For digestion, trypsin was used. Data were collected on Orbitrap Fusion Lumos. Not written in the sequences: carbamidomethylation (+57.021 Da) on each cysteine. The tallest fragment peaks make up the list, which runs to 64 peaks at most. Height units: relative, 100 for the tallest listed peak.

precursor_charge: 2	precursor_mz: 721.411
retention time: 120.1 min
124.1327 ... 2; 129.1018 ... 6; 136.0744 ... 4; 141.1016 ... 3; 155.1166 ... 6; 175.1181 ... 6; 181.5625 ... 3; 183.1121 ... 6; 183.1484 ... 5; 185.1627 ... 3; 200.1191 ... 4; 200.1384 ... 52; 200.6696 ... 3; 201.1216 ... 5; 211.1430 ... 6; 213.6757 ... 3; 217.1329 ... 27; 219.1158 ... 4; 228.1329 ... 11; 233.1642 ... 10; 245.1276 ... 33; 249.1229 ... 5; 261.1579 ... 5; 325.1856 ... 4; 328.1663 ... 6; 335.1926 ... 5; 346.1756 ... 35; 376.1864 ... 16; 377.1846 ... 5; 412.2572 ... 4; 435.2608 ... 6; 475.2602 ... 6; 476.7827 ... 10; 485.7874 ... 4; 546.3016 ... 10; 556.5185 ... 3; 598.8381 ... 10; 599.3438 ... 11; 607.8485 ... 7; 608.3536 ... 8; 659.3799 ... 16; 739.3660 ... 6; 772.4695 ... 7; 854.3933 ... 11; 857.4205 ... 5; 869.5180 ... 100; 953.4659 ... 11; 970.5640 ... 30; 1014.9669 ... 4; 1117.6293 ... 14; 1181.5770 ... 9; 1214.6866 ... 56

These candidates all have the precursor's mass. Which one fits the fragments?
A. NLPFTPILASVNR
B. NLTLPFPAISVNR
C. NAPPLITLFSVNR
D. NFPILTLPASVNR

A. Matches (b and y ions) = 14 for A, 6 for B, 2 for C and 5 for D.

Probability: 0.99
Fragment annotation: 175.12: y1 +R, 475.26: y4 +SVN, 546.30: y5 +A, 659.38: y6 +L, 772.47: y7 +I, 869.52: y8 +P, 435.26: y8^2+, 970.56: y9 +T, 485.79: y9^2+, 1117.63: y10 +F, 1214.69: y11 +P, 607.85: y11^2+, 228.13: b2 +NL, 325.19: b3 +P, 476.78: y9-H2O^2+, 598.84: y11-H2O^2+, 200.14: a2, 183.15: int. LP-CO, 211.14: int. LP, 217.13: int. PF-CO, 245.13: int. PF, 249.12: int. FT, 328.17: int. PFT-H2O, 346.18: int. PFT, 599.34: y11-H2O^2+ isotope, 608.35: y11^2+ isotope